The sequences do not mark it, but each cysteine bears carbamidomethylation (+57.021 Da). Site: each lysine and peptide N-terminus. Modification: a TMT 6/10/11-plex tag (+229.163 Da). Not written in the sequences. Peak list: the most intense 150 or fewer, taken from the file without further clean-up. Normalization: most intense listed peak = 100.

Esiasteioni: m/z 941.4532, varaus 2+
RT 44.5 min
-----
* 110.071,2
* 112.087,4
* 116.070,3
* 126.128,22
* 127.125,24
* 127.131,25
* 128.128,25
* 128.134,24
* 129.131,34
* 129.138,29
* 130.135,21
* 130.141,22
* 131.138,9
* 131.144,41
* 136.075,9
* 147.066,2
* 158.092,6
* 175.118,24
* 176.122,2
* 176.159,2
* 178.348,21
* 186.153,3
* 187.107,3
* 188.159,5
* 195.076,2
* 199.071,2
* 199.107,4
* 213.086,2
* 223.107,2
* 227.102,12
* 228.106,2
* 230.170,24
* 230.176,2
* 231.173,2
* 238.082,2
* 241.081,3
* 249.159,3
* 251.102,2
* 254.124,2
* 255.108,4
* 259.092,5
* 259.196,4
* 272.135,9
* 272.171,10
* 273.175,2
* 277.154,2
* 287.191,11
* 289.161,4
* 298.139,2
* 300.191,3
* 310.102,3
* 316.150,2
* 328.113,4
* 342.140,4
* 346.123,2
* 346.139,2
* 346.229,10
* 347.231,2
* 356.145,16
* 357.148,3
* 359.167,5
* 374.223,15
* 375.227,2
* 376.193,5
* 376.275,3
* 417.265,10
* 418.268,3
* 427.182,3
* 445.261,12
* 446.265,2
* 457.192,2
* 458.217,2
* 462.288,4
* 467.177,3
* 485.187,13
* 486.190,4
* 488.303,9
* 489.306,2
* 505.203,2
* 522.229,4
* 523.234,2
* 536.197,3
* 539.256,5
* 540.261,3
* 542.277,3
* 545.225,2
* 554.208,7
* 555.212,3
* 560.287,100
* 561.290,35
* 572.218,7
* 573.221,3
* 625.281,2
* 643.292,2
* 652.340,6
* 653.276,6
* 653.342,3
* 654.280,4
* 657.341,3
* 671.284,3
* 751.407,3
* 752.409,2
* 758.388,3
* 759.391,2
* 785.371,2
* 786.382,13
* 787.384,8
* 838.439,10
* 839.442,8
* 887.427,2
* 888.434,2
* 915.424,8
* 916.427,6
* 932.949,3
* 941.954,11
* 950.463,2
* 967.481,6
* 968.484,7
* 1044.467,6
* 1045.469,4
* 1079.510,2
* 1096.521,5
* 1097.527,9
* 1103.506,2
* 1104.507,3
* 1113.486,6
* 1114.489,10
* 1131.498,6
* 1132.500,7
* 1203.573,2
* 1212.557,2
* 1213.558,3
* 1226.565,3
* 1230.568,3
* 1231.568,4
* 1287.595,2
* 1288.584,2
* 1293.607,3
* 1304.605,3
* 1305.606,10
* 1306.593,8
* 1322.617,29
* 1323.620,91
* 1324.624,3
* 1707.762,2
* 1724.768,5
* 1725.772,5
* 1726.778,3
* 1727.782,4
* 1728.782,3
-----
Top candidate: GSADPEEESVLYSNR - 99%
PTMs: only the fixed ones
Molecular formula: C76[13C]4H125N20[15N]O31
Error: -1.9 ppm
Matched intensity: 73%
Bonds covered: 14 of 14
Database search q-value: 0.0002
Protein: Mitochondrial import receptor subunit TOM34 (Tomm34, Q9CYG7)
Residues: 43-57
Organism: Mus musculus
Observed mass: 1880.892 Da
Assignments: imm. R-NH3 (112.087) | tag reporter (126.128) | tag reporter (127.125) | tag reporter (127.131) | tag reporter (128.128) | tag reporter (128.134) | tag reporter (129.131) | tag reporter (129.138) | tag reporter (130.135) | tag reporter (130.141) | tag reporter (131.138) | tag reporter (131.144) | imm. Y (136.075) | y1-NH3 (158.092) | y1 (175.118) | y1 isotope (176.122) | SV internal (187.107) | PE-CO internal (199.107) | DP internal (213.086) | YS-CO internal (223.107) | PE internal (227.102) | PE internal isotope (228.106) | intact tag (230.170) | intact tag isotope (231.173) | EE-H2O internal (241.081) | LY-CO internal (249.159) | YS internal (251.102) | EE internal (259.092) | a1 (259.196) | y2-NH3 (272.135) | LY internal (277.154) | b1 (287.191) | y2 (289.161) | ESV-H2O internal (298.139) | SVL internal (300.191) | ESV internal (316.150) | EES-H2O internal (328.113) | EES internal (346.123) | a2 (346.229) | a2 isotope (347.231) | PEE internal (356.145) | PEE internal isotope (357.148) | y3-NH3 (359.167) | b2 (374.223) | b2 isotope (375.227) | y3 (376.193) | a3 (417.265) | a3 isotope (418.268) | b3 (445.261) | b3 isotope (446.265) | PEEE internal (485.187) | PEEE internal isotope (486.190) | y4-NH3 (522.229) | y4-NH3 isotope (523.234) | y4 (539.256) | y4 isotope (540.261) | b4-H2O (542.277) | b4 (560.287) | b4 isotope (561.290) | PEEES internal (572.218) | PEEES internal isotope (573.221) | y5 (652.340) | y5 isotope (653.342) | b5 (657.341) | PEEESV internal (671.284) | y6 (751.407) | y6 isotope (752.409) | a6 (758.388) | a6 isotope (759.391) | b6 (786.382) | b6 isotope (787.384) | y7 (838.439) | y7 isotope (839.442) | a7 (887.427) | a7 isotope (888.434) | b7 (915.424) | b7 isotope (916.427) | y8-NH3 (950.463) | y8 (967.481) | y8 isotope (968.484) | b8 (1044.467) | b8 isotope (1045.469) | y9 (1096.521) | a9 (1103.506) | b9-H2O (1113.486) | b9 (1131.498) | b9 isotope (1132.500) | b10-H2O (1212.557) | b10 (1230.568) | b10 isotope (1231.568) | y11-H2O (1304.605) | y11 (1322.617)

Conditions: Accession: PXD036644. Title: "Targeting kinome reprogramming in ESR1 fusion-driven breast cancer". The study covers Homo sapiens and Mus musculus. Sample details: material: patient-derived xenograft tumor; clinical group: ER-positive breast cancer; fraction: 04. For digestion, trypsin was used. For these measurements the instrument was LTQ Orbitrap and fragmentation was done by HCD.